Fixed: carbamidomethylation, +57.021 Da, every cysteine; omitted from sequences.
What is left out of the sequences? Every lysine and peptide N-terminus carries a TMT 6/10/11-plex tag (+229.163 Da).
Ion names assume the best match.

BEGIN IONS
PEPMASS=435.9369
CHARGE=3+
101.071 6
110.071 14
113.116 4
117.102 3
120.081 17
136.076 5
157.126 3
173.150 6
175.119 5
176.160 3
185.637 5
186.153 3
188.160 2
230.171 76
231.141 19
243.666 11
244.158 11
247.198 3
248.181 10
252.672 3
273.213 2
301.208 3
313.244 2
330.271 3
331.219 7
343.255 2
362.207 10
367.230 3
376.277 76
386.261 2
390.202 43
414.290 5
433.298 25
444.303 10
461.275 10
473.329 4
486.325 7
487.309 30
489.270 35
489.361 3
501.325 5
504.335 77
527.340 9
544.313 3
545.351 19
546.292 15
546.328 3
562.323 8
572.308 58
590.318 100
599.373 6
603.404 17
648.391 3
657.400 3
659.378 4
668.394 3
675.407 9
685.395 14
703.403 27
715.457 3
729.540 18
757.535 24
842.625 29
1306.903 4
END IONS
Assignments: 376.277 = y1 +K | 504.335 = y2 +Q | 252.672 = y2++ | 603.404 = y3 +V | 390.202 = b1 +C | 489.270 = b2 +V | 590.318 = b3 +T | 703.403 = b4 +L | 486.325 = y2-H2O | 487.309 = y2-NH3 | 244.158 = y2-NH3++ | 572.308 = b3-H2O | 685.395 = b4-H2O | 362.207 = a1 | 461.275 = a2 | 562.323 = a3 | 675.407 = a4 | 101.071 = imm Q | 230.171 = intact tag
Best hit: CVTLVQK (near certain)
Modifications: only the fixed ones
Elemental formula: C52[13C]8H106N12[15N]2O15S
Calculated monoisotopic mass: 1304.7892 Da
Mass error: -0.2 ppm
Explained intensity: 65%
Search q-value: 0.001
Source protein: Transportin-2 (TNPO2, O14787)
Position in protein: 609-615
Residues the ladder does not order: none

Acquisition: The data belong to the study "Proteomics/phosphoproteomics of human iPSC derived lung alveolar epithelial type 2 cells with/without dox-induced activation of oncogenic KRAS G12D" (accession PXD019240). This sample is of Homo sapiens origin. Cleavage enzyme: trypsin. Mass spectrometer used: Q Exactive HF-X. Multiply charged fragments may be listed at their singly charged m/z, since the data were charge-deconvoluted.